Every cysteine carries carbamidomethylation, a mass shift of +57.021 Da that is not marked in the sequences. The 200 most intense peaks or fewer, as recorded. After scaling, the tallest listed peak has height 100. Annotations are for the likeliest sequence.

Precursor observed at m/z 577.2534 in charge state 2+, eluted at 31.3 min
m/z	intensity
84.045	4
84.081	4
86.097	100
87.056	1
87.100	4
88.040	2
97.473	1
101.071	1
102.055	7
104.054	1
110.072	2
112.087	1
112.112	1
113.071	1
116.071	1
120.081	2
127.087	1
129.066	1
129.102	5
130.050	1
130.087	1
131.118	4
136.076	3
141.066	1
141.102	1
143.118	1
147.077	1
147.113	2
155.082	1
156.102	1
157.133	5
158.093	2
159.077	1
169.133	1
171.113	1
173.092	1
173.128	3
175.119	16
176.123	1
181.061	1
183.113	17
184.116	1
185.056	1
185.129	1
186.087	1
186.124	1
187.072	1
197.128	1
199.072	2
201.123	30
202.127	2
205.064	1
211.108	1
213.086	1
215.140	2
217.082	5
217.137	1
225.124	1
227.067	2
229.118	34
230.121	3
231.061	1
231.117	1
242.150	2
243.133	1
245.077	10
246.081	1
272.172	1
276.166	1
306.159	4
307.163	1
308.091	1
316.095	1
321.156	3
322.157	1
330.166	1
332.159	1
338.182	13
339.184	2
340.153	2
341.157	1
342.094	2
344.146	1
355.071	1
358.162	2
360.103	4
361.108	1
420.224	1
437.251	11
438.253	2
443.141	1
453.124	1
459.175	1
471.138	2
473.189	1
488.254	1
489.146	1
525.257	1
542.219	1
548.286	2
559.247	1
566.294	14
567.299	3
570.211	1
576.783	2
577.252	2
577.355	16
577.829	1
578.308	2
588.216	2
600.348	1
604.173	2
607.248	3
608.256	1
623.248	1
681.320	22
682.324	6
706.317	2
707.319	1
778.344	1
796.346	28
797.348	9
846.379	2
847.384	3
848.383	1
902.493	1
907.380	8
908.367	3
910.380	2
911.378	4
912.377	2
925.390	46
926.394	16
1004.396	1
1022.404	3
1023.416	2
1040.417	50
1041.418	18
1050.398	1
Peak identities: 86.097 imm L/I, 1040.417 y8, 925.390 y7, 229.118 b2, 201.123 a2, 796.346 y6, 681.320 y5, 1041.418 y8 M+1, 175.119 y1, 926.394 y7 M+1, 566.294 y4, 338.182 y2, 437.251 y3, 245.077 internal DE, 797.348 y6 M+1, 907.380 y7-H2O, 102.055 imm E, 682.324 y5 M+1, 217.082 internal DE-CO, 87.100 imm L/I M+1, 360.103 internal DED, 84.045 imm E-H2O, 136.076 imm Y, 1022.404 y8-H2O, 321.156 y2-NH3, 908.367 y7-NH3, 230.121 b2 M+1, 567.299 y4 M+1, 358.162 b3, 1023.416 y8-H2O M+1, 577.252 p^2, 342.094 internal DED-H2O, 339.184 y2 M+1, 88.040 imm D, 202.127 a2 M+1, 227.067 internal DE-H2O, 158.093 y1-NH3, 438.253 y3 M+1, 340.153 b3-H2O, 588.216 b5, 548.286 y4-H2O, 330.166 a3, 344.146 internal DEV, 112.087 imm R-NH3, 231.061 internal DD, 459.175 internal DDEV, 778.344 y6-H2O, 489.146 internal EDDE, 246.081 internal DE M+1, 322.157 y2-NH3 M+1, 211.108 b2-H2O, 473.189 b4, 420.224 y3-NH3, 341.157 b3-H2O M+1, 332.159 y5-H2O^2, 361.108 internal DED M+1, 176.123 y1 M+1
Ranking:
1) LDEDDEVYR: 0.99
Mods: none | Calculated mass: 1152.4935 Da | Mass error: -1.1 ppm | Matched intensity: 80% | Bond coverage: 8 of 8 | Precursor neutral mass: 1152.492 Da | Residues the ladder does not order: none

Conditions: Species: Methylocystis hydrogenophila. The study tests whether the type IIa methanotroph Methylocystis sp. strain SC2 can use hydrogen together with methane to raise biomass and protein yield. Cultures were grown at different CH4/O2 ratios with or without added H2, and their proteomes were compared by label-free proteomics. Conditions of this sample: strain: SC2; material: cells. Proteolysis: trypsin. Data acquired on Q Exactive.